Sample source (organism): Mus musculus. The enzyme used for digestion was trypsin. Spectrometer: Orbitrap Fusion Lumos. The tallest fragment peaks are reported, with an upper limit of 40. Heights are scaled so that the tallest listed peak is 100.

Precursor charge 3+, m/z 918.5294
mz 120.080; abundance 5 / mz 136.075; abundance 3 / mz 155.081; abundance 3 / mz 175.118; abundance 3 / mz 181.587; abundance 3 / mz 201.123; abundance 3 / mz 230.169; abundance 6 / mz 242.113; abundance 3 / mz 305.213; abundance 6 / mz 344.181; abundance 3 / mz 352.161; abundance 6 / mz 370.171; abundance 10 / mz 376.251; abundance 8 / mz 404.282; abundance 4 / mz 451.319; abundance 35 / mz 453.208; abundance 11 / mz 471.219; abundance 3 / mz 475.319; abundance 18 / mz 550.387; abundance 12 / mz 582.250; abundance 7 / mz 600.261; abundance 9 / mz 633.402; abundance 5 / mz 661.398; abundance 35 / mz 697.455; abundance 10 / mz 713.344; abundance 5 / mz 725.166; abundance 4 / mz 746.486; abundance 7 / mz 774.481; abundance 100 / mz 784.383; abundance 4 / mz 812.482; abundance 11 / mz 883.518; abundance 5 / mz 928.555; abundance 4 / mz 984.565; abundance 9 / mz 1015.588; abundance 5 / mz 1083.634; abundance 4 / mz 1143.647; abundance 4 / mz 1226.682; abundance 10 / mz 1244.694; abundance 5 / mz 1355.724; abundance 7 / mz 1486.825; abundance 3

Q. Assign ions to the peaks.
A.
ion	m/z
y1	451.319
y2	550.387
y3	697.455
y4	812.482
y5	883.518
y6	984.565
y7	1083.634
b1	376.251
b2	475.319
b3	661.398
b4	774.481
b6	928.555
b7	1015.588
b8	1143.647
b9	1244.694
b11	1486.825
b9-H2O	1226.682
b10-H2O	1355.724
a3	633.402
a4	746.486
internal PG	155.081
internal VT	201.123
internal PGS	242.113
internal TEL	344.181
internal PGSQ	370.171
internal PGSQT	471.219
internal PGSQTE	600.261
F immonium	120.080
intact tag	305.213

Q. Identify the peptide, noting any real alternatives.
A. [+304.2071]-AVWLPGSQTELAIVTADFVK[+304.2071]
Certainty: almost certain

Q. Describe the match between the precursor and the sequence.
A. Referenced to the computed m/z of 918.5293, the error is +0.1 ppm.

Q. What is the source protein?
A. E3 ubiquitin-protein ligase UBR4 (Ubr4, A2AN08), residues 2003 to 2022.

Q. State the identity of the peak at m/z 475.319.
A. The ion observed at m/z 475.319 is b2. It represents the first 2 residues (AV), charge 1+.